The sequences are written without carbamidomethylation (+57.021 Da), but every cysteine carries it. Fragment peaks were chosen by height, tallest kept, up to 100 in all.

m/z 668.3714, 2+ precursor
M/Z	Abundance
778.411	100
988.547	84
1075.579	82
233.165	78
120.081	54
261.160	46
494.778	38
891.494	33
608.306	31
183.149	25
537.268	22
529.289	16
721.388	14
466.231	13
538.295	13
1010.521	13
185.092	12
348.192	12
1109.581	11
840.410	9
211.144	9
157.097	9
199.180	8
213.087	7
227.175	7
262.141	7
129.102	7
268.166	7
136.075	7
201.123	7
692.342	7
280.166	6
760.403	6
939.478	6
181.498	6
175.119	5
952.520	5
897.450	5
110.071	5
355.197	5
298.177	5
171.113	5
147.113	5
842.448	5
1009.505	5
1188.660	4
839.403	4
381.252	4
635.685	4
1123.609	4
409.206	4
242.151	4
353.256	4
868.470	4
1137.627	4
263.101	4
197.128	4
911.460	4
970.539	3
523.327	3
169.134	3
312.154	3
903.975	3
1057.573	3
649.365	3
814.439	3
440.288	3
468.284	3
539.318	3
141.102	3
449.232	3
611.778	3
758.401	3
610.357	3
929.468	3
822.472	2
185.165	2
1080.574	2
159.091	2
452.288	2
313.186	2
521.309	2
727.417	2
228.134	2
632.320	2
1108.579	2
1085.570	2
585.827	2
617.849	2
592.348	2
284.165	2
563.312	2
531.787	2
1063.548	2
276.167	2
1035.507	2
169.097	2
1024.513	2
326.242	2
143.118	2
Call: FLSPIGLAAGFDK
P(correct): 99%
Modified residues: none; Calculated monoisotopic mass: 1334.7234 Da; Intensity explained: 78%; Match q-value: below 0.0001; Protein match: Dihydroorotate dehydrogenase (quinone), mitochondrial (TGME49_210790, A0A125YJK1); Protein's organism: Toxoplasma gondii; Measured neutral mass: 1334.728 Da
Fragment ions: 147.11 y1 | 262.14 y2 | 409.21 y3 | 466.23 y4 | 537.27 y5 | 608.31 y6 | 721.39 y7 | 778.41 y8 | 891.49 y9 | 988.55 y10 | 494.78 y10^2 | 1075.58 y11 | 538.30 y11^2 | 1188.66 y12 | 261.16 b2 | 348.19 b3 | 129.10 y1-H2O | 760.40 y8-H2O | 970.54 y10-H2O | 1057.57 y11-H2O | 529.29 y11-H2O^2 | 585.83 y12-H2O^2 | 233.17 a2 | 143.12 internal IG-CO | 157.10 internal SP-CO | 171.11 internal IG | 183.15 internal PI-CO | 185.09 internal SP | 201.12 internal LS | 211.14 internal PI | 242.15 internal GLA | 263.10 internal FD | 268.17 internal PIG | 280.17 internal LSP-H2O | 298.18 internal LSP | 313.19 internal GLAA | 355.20 internal SPIG | 381.25 internal PIGL | 452.29 internal PIGLA | 523.33 internal PIGLAA | 120.08 imm(F)

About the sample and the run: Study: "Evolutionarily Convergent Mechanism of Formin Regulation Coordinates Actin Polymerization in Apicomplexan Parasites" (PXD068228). The material is from Toxoplasma gondii ME49. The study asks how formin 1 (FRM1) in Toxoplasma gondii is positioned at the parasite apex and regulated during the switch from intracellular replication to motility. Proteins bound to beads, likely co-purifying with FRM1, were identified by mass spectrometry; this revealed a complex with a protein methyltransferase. Sample conditions: strain: ME49; extract: in-gel tryptic digest. Peptides were generated by digestion with trypsin. MS/MS acquired on Orbitrap Eclipse.